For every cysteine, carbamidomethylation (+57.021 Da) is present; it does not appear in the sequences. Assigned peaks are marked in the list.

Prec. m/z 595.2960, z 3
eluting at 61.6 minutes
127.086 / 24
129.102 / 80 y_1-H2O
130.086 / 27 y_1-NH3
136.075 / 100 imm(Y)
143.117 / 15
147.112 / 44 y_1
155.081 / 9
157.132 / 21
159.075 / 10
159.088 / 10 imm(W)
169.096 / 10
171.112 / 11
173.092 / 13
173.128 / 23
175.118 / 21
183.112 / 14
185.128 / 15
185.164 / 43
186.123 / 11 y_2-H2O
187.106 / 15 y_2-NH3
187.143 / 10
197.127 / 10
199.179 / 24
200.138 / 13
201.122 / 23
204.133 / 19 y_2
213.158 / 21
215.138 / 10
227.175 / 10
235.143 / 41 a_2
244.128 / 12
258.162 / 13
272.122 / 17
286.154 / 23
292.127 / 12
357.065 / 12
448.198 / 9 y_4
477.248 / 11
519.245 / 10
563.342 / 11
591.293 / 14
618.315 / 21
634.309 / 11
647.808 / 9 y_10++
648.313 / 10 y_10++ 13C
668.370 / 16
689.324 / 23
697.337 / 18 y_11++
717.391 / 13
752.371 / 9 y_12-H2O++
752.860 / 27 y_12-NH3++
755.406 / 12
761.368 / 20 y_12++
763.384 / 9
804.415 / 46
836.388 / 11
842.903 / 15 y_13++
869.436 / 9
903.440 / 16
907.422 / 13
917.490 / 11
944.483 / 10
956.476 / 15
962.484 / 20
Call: VYQVNWFRKDEDGK - 99%
Chemical formula: C81H118N22O24
Matched intensity: 39%
Bonds covered: 7 of 13
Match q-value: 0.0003
Observed mass: 1782.866 Da

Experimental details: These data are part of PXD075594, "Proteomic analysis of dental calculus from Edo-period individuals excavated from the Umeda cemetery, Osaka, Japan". Proteins were cut into peptides with trypsin. Mass spectrometer: Q Exactive Plus. Fragmentation method: HCD.